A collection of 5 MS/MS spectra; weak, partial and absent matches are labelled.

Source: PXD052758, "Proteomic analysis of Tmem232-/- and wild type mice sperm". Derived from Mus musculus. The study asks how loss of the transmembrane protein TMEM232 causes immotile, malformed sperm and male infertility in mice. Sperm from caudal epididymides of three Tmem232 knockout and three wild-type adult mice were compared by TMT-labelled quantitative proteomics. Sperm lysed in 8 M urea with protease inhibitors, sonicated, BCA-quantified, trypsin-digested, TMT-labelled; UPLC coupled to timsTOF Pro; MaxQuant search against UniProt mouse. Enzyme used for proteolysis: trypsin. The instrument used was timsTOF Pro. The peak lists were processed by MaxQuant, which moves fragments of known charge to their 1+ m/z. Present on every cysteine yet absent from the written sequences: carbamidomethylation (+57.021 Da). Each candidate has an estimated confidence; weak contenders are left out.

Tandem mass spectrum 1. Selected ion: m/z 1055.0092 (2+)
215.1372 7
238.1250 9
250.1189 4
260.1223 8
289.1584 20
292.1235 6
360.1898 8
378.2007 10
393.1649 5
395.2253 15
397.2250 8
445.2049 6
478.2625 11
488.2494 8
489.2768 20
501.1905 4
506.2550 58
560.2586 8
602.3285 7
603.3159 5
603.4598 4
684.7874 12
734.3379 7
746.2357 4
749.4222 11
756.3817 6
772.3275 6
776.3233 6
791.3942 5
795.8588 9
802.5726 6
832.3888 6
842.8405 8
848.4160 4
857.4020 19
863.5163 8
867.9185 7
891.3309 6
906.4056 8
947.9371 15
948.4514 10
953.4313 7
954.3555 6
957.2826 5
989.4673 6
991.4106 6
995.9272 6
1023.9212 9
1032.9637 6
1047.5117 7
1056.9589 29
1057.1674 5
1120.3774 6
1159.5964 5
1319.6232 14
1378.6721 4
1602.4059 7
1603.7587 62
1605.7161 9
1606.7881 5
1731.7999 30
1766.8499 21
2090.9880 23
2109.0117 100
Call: ITYQPSTGEGN[Deamidated]EQTITVGGR (prob. 0.60) or ITYQPSTGEGNEQ[Deamidated]TITVGGR (prob. 0.20)
Same sequence; the site is what is uncertain.
Precursor neutral mass: 2108.004 Da
Peak annotations (best match):
289.1584,y3
489.2768,y5
1603.7587,y16
1731.7999,y17
947.9371,y18^2+
215.1372,b2
378.2007,b3
506.2550,b4
603.3159,b5
791.3942,b7
848.4160,b8
857.4020,y17-H2O^2+
989.4673,y19-H2O^2+
360.1898,b3-H2O
488.2494,b4-H2O
478.2625,a4
2109.0117,precursor

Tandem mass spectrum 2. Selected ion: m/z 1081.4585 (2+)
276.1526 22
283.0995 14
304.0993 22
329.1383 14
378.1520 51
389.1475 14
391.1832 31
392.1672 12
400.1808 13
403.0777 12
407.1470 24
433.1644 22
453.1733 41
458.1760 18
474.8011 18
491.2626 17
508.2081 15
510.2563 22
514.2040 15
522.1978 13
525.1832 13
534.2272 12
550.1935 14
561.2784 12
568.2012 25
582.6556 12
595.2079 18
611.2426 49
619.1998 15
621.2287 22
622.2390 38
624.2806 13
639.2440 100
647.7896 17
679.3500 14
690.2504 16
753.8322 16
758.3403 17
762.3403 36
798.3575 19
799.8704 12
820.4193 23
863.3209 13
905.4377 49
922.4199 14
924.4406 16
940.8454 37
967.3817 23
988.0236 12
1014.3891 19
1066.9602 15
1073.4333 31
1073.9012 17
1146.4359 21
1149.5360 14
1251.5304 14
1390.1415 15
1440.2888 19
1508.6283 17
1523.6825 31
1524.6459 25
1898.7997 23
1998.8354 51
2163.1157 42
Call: YTMGDAPDYDQSQWLN[Deamidated]EK (prob. 0.55)
Precursor neutral mass: 2160.902 Da
Peak annotations:
276.1526,y2
391.1832,y3
905.4377,y7
1523.6825,y12
762.3403,y12^2+
1998.8354,y17
453.1733,b4
568.2012,b5
639.2440,b6
1014.3891,b9
647.7896,y10-NH3^2+
753.8322,y12-NH3^2+
378.1520,b3-H2O
550.1935,b5-H2O
621.2287,b6-H2O

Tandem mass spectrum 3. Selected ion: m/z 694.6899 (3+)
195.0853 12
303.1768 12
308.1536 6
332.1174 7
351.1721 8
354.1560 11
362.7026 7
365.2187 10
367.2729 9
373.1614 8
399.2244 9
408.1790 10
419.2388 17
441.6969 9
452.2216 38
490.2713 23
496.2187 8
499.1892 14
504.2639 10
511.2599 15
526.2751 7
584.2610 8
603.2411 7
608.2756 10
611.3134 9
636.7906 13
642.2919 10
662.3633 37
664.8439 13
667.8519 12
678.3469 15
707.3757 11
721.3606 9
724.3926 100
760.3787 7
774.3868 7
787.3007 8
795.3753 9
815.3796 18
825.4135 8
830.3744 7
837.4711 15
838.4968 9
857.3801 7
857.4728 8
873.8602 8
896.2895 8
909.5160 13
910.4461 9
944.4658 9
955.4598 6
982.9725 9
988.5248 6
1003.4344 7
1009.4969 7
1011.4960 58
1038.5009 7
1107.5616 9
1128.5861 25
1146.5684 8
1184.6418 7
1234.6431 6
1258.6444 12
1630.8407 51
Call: THNVPIYEGYALPHAIMR (prob. 0.99)
Mods: none | Mass error: -1.8 ppm | Matched intensity: 45% | Backbone bonds with an ion: 9 of 17 | Precursor neutral mass: 2081.048 Da | Specificity: one end was not made by the enzyme
Peak annotations:
419.2388,y3
490.2713,y4
724.3926,y6
362.7026,y6^2+
837.4711,y7
1128.5861,y10
1630.8407,y14
452.2216,b4
662.3633,b6
825.4135,b7
1011.4960,b9
707.3757,y6-NH3

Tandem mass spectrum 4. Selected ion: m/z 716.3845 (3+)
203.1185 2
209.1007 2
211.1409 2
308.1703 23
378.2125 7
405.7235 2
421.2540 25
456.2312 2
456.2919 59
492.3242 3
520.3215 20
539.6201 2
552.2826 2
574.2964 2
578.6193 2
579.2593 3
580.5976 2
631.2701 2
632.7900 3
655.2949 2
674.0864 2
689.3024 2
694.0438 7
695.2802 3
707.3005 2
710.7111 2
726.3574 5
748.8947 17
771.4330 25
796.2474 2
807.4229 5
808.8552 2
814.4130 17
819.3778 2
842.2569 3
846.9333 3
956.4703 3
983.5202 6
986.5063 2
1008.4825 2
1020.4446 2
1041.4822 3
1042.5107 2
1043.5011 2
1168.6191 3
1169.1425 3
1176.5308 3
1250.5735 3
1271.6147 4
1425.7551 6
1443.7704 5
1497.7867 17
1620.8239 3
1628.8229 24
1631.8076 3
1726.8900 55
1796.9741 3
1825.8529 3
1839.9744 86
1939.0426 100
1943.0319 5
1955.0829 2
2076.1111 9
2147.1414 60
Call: AHVIVMAATNRPN[Deamidated]SIDPALR (prob. 0.95)
Mods: deamidation on N13 | Mass error: -0.0 ppm | Matched intensity: 75% | Backbone bonds with an ion: 10 of 19 | Protein: Transitional endoplasmic reticulum ATPase (Vcp, Q01853) | Precursor neutral mass: 2146.132 Da
Peak annotations:
456.2919,y4
771.4330,y7
983.5202,y9
1425.7551,y13
748.8947,y14^2+
814.4130,y15^2+
1726.8900,y16
1839.9744,y17
1939.0426,y18
2076.1111,y19
209.1007,b2
308.1703,b3
421.2540,b4
520.3215,b5
574.2964,b11-NH3^2+
710.7111,precursor-NH3^3+
2147.1414,precursor

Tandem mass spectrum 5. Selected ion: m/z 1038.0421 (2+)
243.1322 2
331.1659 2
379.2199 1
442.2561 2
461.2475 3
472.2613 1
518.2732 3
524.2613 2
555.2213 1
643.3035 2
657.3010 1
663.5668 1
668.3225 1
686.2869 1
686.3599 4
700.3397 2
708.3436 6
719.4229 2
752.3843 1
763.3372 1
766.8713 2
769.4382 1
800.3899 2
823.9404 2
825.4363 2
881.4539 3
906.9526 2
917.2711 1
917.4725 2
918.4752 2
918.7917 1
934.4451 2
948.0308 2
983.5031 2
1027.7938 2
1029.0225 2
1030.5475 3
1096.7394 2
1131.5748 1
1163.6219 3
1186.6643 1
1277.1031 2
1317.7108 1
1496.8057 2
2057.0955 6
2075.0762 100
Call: EIADLGEALATAVIPQWQK plus a sodium ion in place of a proton (+21.982 Da), site not determined (prob. 0.40)
Precursor neutral mass: 2074.070 Da
Peak annotations:
461.2475,y3
686.3599,y5
823.9404,y15^2+
881.4539,y16^2+
243.1322,b2
934.4451,b9
1029.0225,precursor-H2O^2+
2075.0762,precursor